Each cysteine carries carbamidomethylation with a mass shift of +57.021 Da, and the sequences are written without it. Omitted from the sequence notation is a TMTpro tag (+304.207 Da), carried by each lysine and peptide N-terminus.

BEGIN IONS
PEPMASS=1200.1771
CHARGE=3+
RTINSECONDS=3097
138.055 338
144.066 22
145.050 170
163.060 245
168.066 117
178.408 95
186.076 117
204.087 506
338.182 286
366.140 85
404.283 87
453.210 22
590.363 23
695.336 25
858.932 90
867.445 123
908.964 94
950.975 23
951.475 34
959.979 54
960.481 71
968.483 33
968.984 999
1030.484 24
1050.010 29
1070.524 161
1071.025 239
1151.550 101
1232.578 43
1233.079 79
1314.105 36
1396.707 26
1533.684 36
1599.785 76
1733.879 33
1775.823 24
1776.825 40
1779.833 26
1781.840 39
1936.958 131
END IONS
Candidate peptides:
* VWN(+1864.63)STFIEDYR - high
Modifications: an N-glycan of composition HexNAc2Hex9 on N3; Chemical formula: C144[13C]7H233N19[15N]2O78; Calculated mass: 3597.5087 Da; Explained intensity: 75%; From protein: Integrin alpha-3 (ITGA3, P26006); Position in protein: 933-943
Peak assignments:
y2 +YR	338.182
y3 +D	453.210
y5 +IE	695.336
y8 +STF	1030.484
b1 +V	404.283
b2 +W	590.363
b9	1396.707
HexNAc fragment oxonium	138.055
HexNAc fragment oxonium	144.066
HexNAc-2H2O oxonium	168.066
HexNAc-H2O oxonium	186.076
HexNAc oxonium	204.087
HexHexNAc oxonium	366.140
Y0++	867.445
Y1++	968.984
Y2++	1070.524
Y3++	1151.550
Y4++	1232.578
Y0	1733.879
Y1	1936.958
Y2++ 13C	1071.025
Y4++ 13C	1233.079

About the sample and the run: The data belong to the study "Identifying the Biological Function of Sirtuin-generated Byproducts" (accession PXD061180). Organism(s): Homo sapiens. Sample conditions: strain: HCT116; material: cell lysate; extract: soluble fraction after 48-58 °C heat gradient; multiplexed treatments: water control, O-acetyl-ADP-ribose, ADP-ribose, nicotinamide, NAD, AMP (1 mM each). Digestion of the proteins employed trypsin. Instrument used: Orbitrap Fusion Lumos. Fragmentation used: HCD.